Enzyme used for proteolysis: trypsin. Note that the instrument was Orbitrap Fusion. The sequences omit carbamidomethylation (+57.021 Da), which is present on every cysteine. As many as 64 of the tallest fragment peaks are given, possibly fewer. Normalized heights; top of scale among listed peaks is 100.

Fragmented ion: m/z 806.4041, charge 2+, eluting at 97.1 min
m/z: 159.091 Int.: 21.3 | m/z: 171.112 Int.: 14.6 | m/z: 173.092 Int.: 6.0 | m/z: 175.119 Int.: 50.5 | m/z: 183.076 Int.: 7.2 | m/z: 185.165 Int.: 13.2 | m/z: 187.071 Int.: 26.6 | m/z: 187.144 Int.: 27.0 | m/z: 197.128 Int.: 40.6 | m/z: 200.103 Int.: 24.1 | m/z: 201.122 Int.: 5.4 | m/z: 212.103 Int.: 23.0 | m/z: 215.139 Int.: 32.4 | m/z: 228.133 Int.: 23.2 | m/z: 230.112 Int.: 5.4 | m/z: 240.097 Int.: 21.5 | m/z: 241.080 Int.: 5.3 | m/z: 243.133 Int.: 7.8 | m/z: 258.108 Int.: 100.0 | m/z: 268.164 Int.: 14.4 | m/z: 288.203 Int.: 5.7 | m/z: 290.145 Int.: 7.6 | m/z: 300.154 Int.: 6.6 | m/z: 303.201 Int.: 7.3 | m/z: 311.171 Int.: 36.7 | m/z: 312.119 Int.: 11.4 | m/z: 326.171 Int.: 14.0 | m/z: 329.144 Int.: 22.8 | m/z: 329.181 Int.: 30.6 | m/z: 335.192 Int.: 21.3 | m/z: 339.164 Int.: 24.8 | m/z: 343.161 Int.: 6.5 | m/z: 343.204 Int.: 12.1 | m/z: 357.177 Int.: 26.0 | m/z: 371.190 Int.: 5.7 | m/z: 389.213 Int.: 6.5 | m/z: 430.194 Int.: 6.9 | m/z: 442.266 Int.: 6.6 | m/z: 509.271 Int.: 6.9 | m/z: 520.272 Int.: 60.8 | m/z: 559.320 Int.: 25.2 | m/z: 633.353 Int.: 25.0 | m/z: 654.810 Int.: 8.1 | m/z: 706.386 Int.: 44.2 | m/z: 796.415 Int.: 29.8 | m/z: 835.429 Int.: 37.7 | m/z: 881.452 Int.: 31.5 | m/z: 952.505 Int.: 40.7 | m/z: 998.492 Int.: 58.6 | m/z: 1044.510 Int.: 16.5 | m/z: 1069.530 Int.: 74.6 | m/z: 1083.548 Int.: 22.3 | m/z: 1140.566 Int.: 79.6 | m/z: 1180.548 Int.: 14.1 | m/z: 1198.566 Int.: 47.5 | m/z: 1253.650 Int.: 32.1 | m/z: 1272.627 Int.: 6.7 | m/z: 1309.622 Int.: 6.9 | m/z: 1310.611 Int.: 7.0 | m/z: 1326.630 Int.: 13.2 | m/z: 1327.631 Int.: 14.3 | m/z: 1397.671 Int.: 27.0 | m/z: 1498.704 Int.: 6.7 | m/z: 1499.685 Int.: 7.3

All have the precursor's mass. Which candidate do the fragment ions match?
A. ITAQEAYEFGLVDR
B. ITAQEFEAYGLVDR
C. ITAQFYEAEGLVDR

Choice A (ITAQEAYEFGLVDR).

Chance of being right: 0.99
What each peak is: 175.12 -> y1, 290.15 -> y2, 389.21 -> y3, 559.32 -> y5, 706.39 -> y6, 835.43 -> y7, 998.49 -> y8, 1069.53 -> y9, 1198.57 -> y10, 1326.63 -> y11, 1397.67 -> y12, 1498.70 -> y13, 215.14 -> b2, 654.81 -> y11-H2O^2+, 197.13 -> b2-H2O, 268.16 -> b3-H2O, 187.14 -> a2, 329.14 -> internal-AQE, 430.19 -> internal-TAQE, 1327.63 -> y11 13C
Further peaks fit a co-eluting peptide: EGAVLGMGVYIGQSTK (2+), giving 187.07 -> b2, 258.11 -> b3, 335.19 -> y3, 357.18 -> b4, 520.27 -> y5, 633.35 -> y6, 796.42 -> y7, 952.51 -> y9, 1083.55 -> y10, 1140.57 -> y11, 1253.65 -> y12